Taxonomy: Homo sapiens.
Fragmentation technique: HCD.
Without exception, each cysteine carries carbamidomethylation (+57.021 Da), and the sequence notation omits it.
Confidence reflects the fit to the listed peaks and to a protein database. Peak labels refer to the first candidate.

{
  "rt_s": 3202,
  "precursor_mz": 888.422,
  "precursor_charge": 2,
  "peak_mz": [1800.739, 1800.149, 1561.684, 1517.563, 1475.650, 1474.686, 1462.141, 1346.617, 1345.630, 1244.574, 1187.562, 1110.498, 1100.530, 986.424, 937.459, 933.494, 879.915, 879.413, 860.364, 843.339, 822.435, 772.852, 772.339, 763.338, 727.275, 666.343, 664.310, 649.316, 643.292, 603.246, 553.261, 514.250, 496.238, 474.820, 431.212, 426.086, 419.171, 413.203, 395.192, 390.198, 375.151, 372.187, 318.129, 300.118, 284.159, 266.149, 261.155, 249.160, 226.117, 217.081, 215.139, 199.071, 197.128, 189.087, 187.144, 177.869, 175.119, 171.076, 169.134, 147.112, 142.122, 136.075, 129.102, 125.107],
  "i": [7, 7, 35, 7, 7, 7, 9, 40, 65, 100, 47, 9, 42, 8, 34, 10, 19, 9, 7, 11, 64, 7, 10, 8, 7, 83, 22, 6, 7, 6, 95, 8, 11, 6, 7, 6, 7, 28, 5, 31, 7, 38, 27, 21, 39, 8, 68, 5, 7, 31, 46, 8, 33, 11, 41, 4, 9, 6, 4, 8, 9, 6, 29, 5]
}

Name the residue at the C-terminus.
The residue is lysine (K).

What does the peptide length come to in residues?
It has 16 residues.

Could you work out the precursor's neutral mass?
From (m/z − 1.00728) × 2 we get 1774.829 Da.

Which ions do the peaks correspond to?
{"y1-H2O": 129.102, "imm. Y": 136.075, "y1": 147.112, "int TS-H2O": 171.076, "a2": 187.144, "int TS": 189.087, "b2-H2O": 197.128, "int SE-H2O": 199.071, "b2": 215.139, "int SE": 217.081, "y2": 261.155, "b3-H2O": 284.159, "int TSE-H2O": 300.118, "int TSE": 318.129, "y3-H2O": 372.187, "int SETG": 375.151, "y3": 390.198, "b4-H2O": 413.203, "b4": 431.212, "b5-H2O": 514.250, "y4": 553.261, "y5-NH3": 649.316, "y12-H2O(2+)": 664.310, "y5": 666.343, "y14-H2O(2+)": 772.339, "y14-NH3(2+)": 772.852, "y7": 822.435, "precursor-H2O(2+)": 879.413, "precursor-NH3(2+)": 879.915, "y8": 937.459, "y9": 1100.530, "b11": 1110.498, "y10": 1187.562, "y11": 1244.574, "y12": 1345.630, "y13": 1474.686, "y14": 1561.684}

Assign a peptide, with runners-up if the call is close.
LTSETGSYDGVLYENK (very strong)